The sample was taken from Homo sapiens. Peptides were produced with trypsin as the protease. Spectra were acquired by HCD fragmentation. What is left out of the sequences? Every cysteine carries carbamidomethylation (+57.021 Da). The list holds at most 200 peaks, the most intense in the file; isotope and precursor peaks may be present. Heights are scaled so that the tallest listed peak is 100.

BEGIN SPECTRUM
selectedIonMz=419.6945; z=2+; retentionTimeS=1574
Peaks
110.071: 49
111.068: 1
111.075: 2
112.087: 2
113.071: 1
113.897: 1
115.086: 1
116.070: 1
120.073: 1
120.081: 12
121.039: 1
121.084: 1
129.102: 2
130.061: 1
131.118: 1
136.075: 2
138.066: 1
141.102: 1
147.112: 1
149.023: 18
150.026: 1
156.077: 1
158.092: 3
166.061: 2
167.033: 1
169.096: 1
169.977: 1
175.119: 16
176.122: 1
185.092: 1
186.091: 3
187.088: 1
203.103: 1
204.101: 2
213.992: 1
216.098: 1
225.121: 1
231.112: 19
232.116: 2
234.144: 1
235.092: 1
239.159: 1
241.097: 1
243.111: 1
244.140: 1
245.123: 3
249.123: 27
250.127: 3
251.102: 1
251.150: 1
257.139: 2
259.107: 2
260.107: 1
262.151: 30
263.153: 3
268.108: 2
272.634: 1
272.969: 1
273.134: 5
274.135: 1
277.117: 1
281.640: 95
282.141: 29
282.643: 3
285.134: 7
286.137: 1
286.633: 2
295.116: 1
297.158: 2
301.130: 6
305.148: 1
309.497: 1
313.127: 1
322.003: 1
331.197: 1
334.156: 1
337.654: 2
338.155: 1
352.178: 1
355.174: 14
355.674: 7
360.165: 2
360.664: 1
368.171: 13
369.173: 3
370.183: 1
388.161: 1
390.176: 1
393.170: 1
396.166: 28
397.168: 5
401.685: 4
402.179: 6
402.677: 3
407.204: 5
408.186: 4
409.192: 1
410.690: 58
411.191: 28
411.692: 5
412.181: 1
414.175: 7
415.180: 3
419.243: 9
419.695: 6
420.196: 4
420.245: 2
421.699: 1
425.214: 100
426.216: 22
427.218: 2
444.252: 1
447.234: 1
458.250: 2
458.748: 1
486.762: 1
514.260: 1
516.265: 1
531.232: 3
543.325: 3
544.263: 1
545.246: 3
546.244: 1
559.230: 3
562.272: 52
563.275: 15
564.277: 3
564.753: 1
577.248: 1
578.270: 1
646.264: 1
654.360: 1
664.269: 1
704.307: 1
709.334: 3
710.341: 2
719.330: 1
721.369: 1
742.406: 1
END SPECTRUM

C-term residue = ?
Residue: arginine (R).

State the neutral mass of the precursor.
837.374 Da, i.e. (m/z − 1.00728) × 2.

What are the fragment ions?
m/z 175.119: y1
m/z 262.151: y2
m/z 425.214: y3
m/z 562.272: y4
m/z 281.640: y4²⁺
m/z 709.334: y5
m/z 355.174: y5²⁺
m/z 277.117: b2
m/z 414.175: b3
m/z 664.269: b5
m/z 158.092: y1-NH3
m/z 244.140: y2-H2O
m/z 245.123: y2-NH3
m/z 407.204: y3-H2O
m/z 408.186: y3-NH3
m/z 544.263: y4-H2O
m/z 545.246: y4-NH3
m/z 272.634: y4-H2O²⁺
m/z 259.107: b2-H2O
m/z 396.166: b3-H2O
m/z 559.230: b4-H2O
m/z 646.264: b5-H2O
m/z 249.123: a2
m/z 410.690: p-H2O²⁺
m/z 419.695: p²⁺
m/z 251.102: int(YS)
m/z 257.139: int(FH-CO)
m/z 273.134: int(HY-CO)
m/z 285.134: int(FH)
m/z 301.130: int(HY)
m/z 388.161: int(HYS)
m/z 110.071: imm H
m/z 112.087: imm R-NH3
m/z 120.081: imm F
m/z 136.075: imm Y
m/z 111.075: imm H M+1
m/z 121.084: imm F M+1
m/z 176.122: y1 M+1
m/z 250.127: a2 M+1
m/z 263.153: y2 M+1
m/z 274.135: int(HY-CO) M+1
m/z 282.141: y4²⁺ M+1
m/z 282.643: y4²⁺ M+2
m/z 286.137: int(FH) M+1
m/z 355.674: y5²⁺ M+1
m/z 397.168: b3-H2O M+1
m/z 409.192: y3-NH3 M+1
m/z 411.191: p-H2O²⁺ M+1
m/z 411.692: p-H2O²⁺ M+2
m/z 415.180: b3 M+1
m/z 420.196: p²⁺ M+1
m/z 426.216: y3 M+1
m/z 427.218: y3 M+2
m/z 546.244: y4-NH3 M+1
m/z 563.275: y4 M+1
m/z 564.277: y4 M+2
m/z 710.341: y5 M+1

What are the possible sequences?
EFHYSR
Probability correct: 99%

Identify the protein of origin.
Homeobox protein CDX-2 (CDX2, Q99626), residues 204 to 209; it is shared, with other genes numbering 1.

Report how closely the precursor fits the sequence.
The m/z should be 419.6958 in theory, so the error is -3.0 ppm.